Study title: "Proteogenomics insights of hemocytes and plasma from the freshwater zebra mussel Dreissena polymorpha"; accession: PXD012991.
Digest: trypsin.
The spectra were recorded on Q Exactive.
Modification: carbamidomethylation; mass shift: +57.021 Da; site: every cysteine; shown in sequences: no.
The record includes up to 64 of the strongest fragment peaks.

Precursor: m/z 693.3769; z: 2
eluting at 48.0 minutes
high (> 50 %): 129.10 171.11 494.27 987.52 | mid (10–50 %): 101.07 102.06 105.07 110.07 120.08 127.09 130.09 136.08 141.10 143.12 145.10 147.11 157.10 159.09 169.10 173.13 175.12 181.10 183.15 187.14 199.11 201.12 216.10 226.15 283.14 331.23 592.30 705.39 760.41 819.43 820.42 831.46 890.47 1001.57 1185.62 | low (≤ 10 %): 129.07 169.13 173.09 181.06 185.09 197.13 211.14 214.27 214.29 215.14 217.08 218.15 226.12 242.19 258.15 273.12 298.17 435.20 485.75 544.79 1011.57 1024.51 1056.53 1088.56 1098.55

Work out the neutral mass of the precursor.
1384.739 Da = 2 × (m/z − 1.00728).

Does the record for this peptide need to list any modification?
No modification to report.

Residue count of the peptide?
It contains 13 residues.

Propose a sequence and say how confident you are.
SIPTPANLTNTTR (confidence 0.90)

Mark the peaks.
173.13: a(2)
175.12: y(1)
201.12: b(2)
283.14: int PAN
298.17: b(3)
485.75: y(9)-NH3++
494.27: y(9)++
544.79: y(10)++
592.30: y(5)
705.39: y(6)
819.43: y(7)
890.47: y(8)
987.52: y(9)
1088.56: y(10)
1185.62: y(11)
Probably co-isolated: GISQGLADNTVIAK [z=2] - y(1) 147.11, b(2) 171.11, y(2) 218.15, b(3) 258.15, y(3) 331.23, y(8) 831.46, y(10) 1001.57, b(11) 1056.53